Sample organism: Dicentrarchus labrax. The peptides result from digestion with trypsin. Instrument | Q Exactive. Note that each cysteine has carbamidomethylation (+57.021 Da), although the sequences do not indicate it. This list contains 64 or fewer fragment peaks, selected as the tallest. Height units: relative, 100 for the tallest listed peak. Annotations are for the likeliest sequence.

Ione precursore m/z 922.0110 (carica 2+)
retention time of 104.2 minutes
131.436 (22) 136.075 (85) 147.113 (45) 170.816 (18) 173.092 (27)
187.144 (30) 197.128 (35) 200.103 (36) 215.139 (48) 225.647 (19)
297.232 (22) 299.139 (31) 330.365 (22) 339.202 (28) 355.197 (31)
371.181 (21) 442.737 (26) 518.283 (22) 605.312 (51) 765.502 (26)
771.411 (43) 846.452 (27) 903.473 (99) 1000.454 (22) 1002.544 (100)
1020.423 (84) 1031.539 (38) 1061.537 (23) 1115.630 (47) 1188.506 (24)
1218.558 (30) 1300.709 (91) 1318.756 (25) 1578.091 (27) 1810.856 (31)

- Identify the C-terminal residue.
  K (lysine).

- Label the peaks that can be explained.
  147.113 → y1
173.092 → int(TA)
187.144 → a2
197.128 → b2-H2O
215.139 → b2
355.197 → b4-H2O
518.283 → y4
605.312 → y5
846.452 → y7
903.473 → y8
1002.544 → y9
1115.630 → y10
1300.709 → y12

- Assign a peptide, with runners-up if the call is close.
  {"LTASAVGQIVGLQSEEIK": "99%"}

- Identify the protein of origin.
  Coiled-coil domain-containing protein 93 (ccdc93, A0A8C4IGA0), residues 293 to 310.